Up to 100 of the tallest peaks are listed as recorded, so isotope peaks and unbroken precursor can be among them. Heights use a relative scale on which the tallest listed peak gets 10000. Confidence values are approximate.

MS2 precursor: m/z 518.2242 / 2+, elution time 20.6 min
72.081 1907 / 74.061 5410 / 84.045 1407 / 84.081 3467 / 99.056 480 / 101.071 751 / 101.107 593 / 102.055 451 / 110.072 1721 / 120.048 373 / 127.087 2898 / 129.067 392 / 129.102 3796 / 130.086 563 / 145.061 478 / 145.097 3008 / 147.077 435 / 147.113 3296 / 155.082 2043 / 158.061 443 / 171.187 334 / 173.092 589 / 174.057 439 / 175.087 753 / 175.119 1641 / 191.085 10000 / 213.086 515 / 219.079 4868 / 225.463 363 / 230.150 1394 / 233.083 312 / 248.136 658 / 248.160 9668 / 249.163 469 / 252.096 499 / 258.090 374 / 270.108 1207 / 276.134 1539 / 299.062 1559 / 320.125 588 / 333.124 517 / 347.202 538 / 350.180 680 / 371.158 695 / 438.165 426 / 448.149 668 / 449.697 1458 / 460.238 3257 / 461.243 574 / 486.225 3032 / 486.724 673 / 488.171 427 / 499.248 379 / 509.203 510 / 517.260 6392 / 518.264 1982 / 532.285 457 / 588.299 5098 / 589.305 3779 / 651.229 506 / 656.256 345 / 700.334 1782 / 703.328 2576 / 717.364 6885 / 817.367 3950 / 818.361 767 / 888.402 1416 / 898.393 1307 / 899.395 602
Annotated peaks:
ion	m/z
y1+ +K	147.113
y2+ +T	248.160
y4+ +PD	460.238
y6+ +AG	588.299
y7+ +D	703.328
y8+ +N	817.367
y9+ +A	888.402
b2+ +M(+15.99)A	219.079
b3+ +N	333.124
b4+ +D	448.149
y1-H2O+	129.102
y1-NH3+	130.086
y2-H2O+	230.150
y5-H2O+	499.248
b2-CH4SO+	155.082
a1+	120.048
a2+	191.085
p-CH4SO++	486.225
internal AG-CO	101.071
internal AG	129.067
internal PD	213.086
internal GPD	270.108
internal GPDT	371.158
imm. T	74.061
imm. K-NH3	84.081
imm. K	101.107
y2+ 13C	249.163
y4+ 13C	461.243
p-CH4SO++ 13C	486.724
y6+ 13C	589.305
Top hit: M(+15.99)ANDAGPDTK - confident
Calculated monoisotopic mass: 1034.4339 Da
Error: -0.0 ppm
Backbone bonds with an ion: 7 of 9
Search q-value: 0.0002
Source protein: ATP-dependent RNA helicase DDX18 (Ddx18, Q8K363)
Residues: 118-127
Protein's organism: Mus musculus
Order taken from the database: A5-G6, P7-D8

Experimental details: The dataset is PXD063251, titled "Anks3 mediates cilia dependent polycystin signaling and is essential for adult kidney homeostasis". Species of origin: Mus musculus. Cleavage enzyme: trypsin. Acquisition was done on Q Exactive Plus.